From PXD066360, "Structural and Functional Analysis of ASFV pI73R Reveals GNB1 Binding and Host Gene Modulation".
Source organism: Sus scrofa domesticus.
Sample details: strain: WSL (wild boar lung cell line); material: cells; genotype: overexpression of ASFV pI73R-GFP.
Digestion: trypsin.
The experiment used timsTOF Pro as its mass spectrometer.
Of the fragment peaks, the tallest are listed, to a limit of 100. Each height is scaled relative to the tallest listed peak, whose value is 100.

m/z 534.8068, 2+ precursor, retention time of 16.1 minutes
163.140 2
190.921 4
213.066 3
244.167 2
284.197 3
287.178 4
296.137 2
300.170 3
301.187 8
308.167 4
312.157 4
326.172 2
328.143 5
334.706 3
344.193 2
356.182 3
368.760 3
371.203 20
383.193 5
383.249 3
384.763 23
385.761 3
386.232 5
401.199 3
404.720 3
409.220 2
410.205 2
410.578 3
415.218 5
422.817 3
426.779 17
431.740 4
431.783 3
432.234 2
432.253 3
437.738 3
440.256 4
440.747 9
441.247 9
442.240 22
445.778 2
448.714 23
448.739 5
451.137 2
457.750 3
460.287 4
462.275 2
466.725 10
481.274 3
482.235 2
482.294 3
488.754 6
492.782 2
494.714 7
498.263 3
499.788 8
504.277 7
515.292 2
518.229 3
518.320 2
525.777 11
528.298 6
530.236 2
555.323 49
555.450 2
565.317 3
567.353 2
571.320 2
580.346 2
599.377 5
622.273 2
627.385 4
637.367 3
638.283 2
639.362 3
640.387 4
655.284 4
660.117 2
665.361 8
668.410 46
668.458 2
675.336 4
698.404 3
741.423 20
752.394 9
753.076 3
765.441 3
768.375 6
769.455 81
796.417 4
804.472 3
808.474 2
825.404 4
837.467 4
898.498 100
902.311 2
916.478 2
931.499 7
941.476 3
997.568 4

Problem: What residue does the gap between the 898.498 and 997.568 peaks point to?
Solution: The peaks are 99.070 apart, matching valine (V) with residue mass 99.068.

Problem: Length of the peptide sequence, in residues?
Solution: Its length is 10 residues.

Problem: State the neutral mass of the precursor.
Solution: Neutral mass = 2 × (m/z − 1.00728) = 1067.599 Da.

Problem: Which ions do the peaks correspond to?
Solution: 898.498 = y8 | 769.455 = y7 | 555.323 = y5 | 668.410 = y6 | 442.240 = y4 | 371.203 = y3 | 441.247 = y8-H2O 2+ 13C | 440.747 = y8-H2O 2+ | 383.193 = b4-H2O | 997.568 = y9 | 334.706 = y6 2+ | 698.404 = b7 | 401.199 = b4 | 296.137 = AHS internal | 409.220 = LAHS internal

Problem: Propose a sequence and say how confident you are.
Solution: AVETLLAHSK
P(correct): 99%
Alternative assignments: -

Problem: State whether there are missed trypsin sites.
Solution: Missed cleavages: none.

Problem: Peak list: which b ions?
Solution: b4 and b7.